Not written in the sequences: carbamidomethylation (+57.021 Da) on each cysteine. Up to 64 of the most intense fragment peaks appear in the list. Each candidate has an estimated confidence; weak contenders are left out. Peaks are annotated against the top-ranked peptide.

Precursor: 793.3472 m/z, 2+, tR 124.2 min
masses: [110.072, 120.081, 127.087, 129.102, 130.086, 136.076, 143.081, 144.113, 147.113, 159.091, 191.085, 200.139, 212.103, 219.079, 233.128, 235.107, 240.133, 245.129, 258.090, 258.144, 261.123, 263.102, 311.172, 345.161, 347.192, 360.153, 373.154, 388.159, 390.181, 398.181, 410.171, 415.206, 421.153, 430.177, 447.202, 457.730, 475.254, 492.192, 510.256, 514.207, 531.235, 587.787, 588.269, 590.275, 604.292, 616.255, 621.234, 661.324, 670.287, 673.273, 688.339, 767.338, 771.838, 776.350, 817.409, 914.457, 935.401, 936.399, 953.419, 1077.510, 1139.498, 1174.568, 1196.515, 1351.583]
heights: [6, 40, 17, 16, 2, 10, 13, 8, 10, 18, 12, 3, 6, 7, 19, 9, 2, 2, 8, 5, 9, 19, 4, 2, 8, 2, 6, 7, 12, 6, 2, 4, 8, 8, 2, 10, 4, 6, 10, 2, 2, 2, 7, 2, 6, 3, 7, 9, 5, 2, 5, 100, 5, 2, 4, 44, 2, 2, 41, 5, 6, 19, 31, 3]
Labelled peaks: y1 +K at 147.11; y3 +AE at 347.19; y4 +Y at 510.26; y5 +C at 670.29; y6 +P at 767.34; y7 +W at 953.42; y8 +W at 1139.50; y9 +G at 1196.52; b3 +[Carbamyl]-SMK at 390.18; b4 +G at 447.20; y1-18 at 129.10; y1-17 at 130.09; y2-18 at 258.14; y7-18 at 935.40; y7-17 at 936.40; b3-17 at 373.15; b4-17 at 430.18; b5-17 at 616.26; int. YA at 235.11; int. PC at 258.09; int. PCY at 421.15; int. PCYA at 492.19; int. PCYAE at 621.23; Imm-Y at 136.08; Imm-W at 159.09
Matches:
1) [Carbamyl]-SMKGWWPCYAEK (confidence 85%)
2) none of these (confidence 15%)
Explained intensity: 51%; Protein match: Myoferlin (MYOF, Q9NZM1); Residues: 1945-1956; Organism: Homo sapiens; Observed mass: 1584.680 Da; Order not shown by the fragments: S1-K3, A10-E11
Probably mixed in: FDFPYPNVEEAQK, charge 2, m/z 792.37; its peaks: b2 at 263.10; b3 at 410.17; y4 at 475.25; y5 at 604.29; y7 at 817.41; y8 at 914.46; y10 at 1174.57

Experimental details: organism=Homo sapiens. Recorded for this sample: strain: LoVo. The protease used was trypsin. Fragment ions were generated by HCD.